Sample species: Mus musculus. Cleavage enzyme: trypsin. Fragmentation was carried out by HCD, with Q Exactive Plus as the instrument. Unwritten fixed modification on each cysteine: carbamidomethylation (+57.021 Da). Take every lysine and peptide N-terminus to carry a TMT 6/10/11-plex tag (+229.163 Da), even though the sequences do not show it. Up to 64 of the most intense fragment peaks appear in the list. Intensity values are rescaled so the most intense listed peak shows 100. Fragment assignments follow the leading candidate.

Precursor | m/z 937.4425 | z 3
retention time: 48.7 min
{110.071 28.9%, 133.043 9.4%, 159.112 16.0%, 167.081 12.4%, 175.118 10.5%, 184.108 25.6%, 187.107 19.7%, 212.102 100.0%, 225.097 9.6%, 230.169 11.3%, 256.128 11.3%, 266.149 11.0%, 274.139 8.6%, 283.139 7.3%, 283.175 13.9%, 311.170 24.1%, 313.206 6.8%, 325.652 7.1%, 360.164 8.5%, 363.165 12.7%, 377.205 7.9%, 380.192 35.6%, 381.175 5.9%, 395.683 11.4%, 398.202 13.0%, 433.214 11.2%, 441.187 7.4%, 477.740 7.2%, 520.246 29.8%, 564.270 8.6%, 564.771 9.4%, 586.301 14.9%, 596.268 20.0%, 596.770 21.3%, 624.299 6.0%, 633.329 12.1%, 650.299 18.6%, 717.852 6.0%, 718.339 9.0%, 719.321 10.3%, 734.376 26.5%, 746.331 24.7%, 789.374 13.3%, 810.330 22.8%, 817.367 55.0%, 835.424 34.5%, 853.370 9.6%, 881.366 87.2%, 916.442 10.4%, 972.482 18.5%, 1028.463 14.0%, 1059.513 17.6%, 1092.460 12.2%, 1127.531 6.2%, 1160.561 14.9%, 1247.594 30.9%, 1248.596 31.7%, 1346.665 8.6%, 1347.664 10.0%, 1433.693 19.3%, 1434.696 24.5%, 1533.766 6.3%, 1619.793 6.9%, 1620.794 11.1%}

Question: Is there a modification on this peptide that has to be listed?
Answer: Reportable modification: yes; oxidation on M1.

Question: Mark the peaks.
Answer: 175.118 is y1 +R, 433.214 is y5, 520.246 is y6 +S, 633.329 is y7 +I, 734.376 is y8 +T, 835.424 is y9 +T, 972.482 is y10 +H, 1059.513 is y11 +S, 1160.561 is y12 +T, 1247.594 is y13 +S, 624.299 is y13++, 1346.665 is y14 +V, 1433.693 is y15 +S, 1619.793 is y17 +SV, 377.205 is b1 +M(+15.99), 650.299 is b4 +SGE, 810.330 is b5 +C, 881.366 is b6 +A, 1092.460 is b8 +PN, 477.740 is y10-H2O++, 586.301 is b4-CH4SO, 746.331 is b5-CH4SO, 817.367 is b6-CH4SO, 1028.463 is b8-CH4SO, 1127.531 is b9-CH4SO, 853.370 is a6, 256.128 is internal-SVS-H2O, 274.139 is internal-SVS, 283.139 is internal-APN, 311.170 is internal-PNV, 398.202 is internal-PNVS, 110.071 is immonium H, 133.043 is immonium C(cam), 230.169 is tag ion, 1248.596 is y13 13C, 1347.664 is y14 13C, 1434.696 is y15 13C, 1620.794 is y17 13C

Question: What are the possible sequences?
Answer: {"M(+15.99)SGECAPNVSVSVSTSHTTISGGGSR": 0.99}

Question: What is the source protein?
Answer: Keratin, type II cytoskeletal 1 (KRT1, P04264, Homo sapiens), residues 493 to 518.

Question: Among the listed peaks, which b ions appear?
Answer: b1, b4, b5, b6 and b8.

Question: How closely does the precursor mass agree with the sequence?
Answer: Theoretical m/z 937.4464; mass error -4.2 ppm.

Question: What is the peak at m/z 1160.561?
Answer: Identity of m/z 1160.561: y12 - the last 12 residues (TSHTTISGGGSR), charge 1+.